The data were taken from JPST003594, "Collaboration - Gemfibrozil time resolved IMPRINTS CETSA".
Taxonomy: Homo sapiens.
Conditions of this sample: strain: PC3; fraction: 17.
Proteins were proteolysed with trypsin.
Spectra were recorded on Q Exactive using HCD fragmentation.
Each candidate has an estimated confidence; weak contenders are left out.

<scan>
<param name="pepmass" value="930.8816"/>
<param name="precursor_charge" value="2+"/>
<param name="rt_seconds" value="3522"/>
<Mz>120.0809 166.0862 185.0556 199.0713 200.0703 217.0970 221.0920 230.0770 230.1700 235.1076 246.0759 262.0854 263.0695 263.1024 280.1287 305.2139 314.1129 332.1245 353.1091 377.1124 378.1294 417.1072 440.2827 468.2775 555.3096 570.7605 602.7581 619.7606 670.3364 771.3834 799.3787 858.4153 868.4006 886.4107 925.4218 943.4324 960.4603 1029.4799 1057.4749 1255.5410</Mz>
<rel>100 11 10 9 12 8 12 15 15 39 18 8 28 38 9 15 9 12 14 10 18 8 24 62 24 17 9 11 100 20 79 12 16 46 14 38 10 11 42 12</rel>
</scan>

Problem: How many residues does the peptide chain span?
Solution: It contains 13 residues.

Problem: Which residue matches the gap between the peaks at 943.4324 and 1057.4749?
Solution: Observed 114.0425, residue mass 114.0429, matched to asparagine (N).

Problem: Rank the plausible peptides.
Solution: {"(+304.21)-YSDESGNM(+15.99)DFDNF": "99%"}

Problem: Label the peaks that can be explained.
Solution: imm F 120.08, y1 166.09, DN internal 230.08, NM(+15.99) internal 262.09, M(+15.99)D internal 263.07, y2-NH3 263.10, y2 280.13, cleaved tag 305.21, NM(+15.99)D internal 377.11, y3-NH3 378.13, a1 440.28, b1 468.28, b2 555.31, b3 670.34, a4 771.38, b4 799.38, a5 858.42, b5-H2O 868.40, b5 886.41, b6-H2O 925.42, b6 943.43, a7 1029.48, b7 1057.47, b9-CH4SO 1255.54

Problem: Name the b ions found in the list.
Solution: b1, b2, b3, b4, b5, b6 and b7.

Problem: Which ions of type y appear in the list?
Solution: y1 and y2.